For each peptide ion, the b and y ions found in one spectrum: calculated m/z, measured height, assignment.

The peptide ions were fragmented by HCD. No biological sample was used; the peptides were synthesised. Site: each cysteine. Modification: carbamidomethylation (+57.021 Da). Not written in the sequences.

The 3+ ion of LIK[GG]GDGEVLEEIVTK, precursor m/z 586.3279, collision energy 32
(147.1128,90) "y1",(227.1754,90) "b2",(248.1605,290) "y2",(347.2289,240) "y3",(414.2165,30) "b7^2",(416.2448,80) "y7^2"
(460.3130,160) "y4",(463.7507,20) "b8^2",(469.3133,80) "b3",(589.3555,390) "y5",(641.3617,50) "b5",(649.3353,20) "b11^2"
(698.3832,40) "b6",(718.3981,1000) "y6",(765.9041,60) "y13^2",(827.4258,590) "b7",(831.4822,770) "y7",(926.4942,360) "b8"
(930.5506,130) "y8",(1039.5782,30) "b9",(1116.6146,10) "y10",(1168.6208,10) "b10",(1231.6416,20) "y11",(1288.6631,30) "y12"
(1297.6635,20) "b11"

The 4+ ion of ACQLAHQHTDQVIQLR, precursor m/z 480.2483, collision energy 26
(175.1190,60) "y1",(232.0750,80) "b2",(265.1765,80) "y4^2",(288.2030,120) "y2",(360.1336,40) "b3",(388.1735,80) "b10^3"
(416.2616,720) "y3",(430.8596,140) "b11^3",(473.2177,20) "b4",(473.7192,20) "b8^2",(482.5918,20) "y12^3",(520.2864,20) "y13^3"
(524.2431,20) "b9^2",(529.3456,600) "y4",(562.9727,70) "y14^3",(581.7565,240) "b10^2",(616.3162,190) "y15^3",(628.4141,120) "y5"
(645.7858,1000) "b11^2",(681.3137,140) "b6",(687.8655,30) "y11^2",(695.3201,410) "b12^2",(723.3840,40) "y12^2",(756.4727,70) "y6"
(779.9261,30) "y13^2",(871.4996,20) "y7",(946.4312,10) "b8",(972.5472,10) "y8"

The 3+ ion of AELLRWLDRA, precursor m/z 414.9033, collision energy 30
(201.0870,160) "b2",(246.1561,130) "y2",(361.1830,40) "y3",(408.7274,70) "y6^2",(465.2694,240) "y7^2",(474.2671,40) "y4"
(521.8115,1000) "y8^2",(577.3275,100) "b9^2",(586.3328,400) "y9^2",(660.3464,70) "y5"

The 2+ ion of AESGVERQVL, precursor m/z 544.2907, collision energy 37
(132.1019,90) "y1",(201.0870,400) "b2",(231.1703,30) "y2",(288.1190,30) "b3",(345.1405,10) "b4",(515.3300,140) "y4"
(644.3726,310) "y5",(729.3526,90) "b7",(743.4410,100) "y6",(800.4625,290) "y7",(857.4112,100) "b8",(887.4945,1000) "y8"
(956.4796,20) "b9",(1016.5371,30) "y9"

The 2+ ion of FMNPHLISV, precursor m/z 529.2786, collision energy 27
(118.0863,470) "y1",(205.1183,1000) "y2",(279.1162,540) "b2",(314.1390,30) "b5^2",(318.2024,50) "y3",(370.6811,130) "b6^2"
(390.2242,20) "y7^2",(393.1591,210) "b3",(427.2231,60) "b7^2",(431.2864,20) "y4",(455.7444,50) "y8^2",(470.7391,60) "b8^2"
(568.3453,650) "y5",(627.2708,120) "b5",(665.3981,550) "y6",(740.3549,380) "b6",(779.4410,820) "y7",(853.4389,600) "b7"
(910.4815,310) "y8",(940.4709,300) "b8"